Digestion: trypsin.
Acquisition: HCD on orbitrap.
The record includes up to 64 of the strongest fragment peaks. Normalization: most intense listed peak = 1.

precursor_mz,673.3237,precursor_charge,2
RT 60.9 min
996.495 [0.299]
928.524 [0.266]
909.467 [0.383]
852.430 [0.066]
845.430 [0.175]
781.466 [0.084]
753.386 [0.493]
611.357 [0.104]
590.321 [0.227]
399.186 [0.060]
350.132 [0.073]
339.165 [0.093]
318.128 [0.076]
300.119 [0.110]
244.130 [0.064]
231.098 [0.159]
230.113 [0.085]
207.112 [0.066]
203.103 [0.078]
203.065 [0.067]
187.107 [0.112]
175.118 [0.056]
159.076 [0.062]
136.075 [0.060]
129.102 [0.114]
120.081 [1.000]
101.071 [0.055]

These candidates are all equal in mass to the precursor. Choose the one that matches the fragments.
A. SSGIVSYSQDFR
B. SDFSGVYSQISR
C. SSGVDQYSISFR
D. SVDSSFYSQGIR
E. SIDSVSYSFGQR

Choice B, SDFSGVYSQISR. Totals of matched b and y ions: 1 for A, 7 for B, 1 for C, 2 for D and 1 for E.

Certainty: secure
Annotation: imm. Q 101.07; imm. F 120.08; imm. Y 136.08; y1 175.12; b2 203.07; b3 350.13; y5 590.32; y6 753.39; y8 909.47; y9 996.50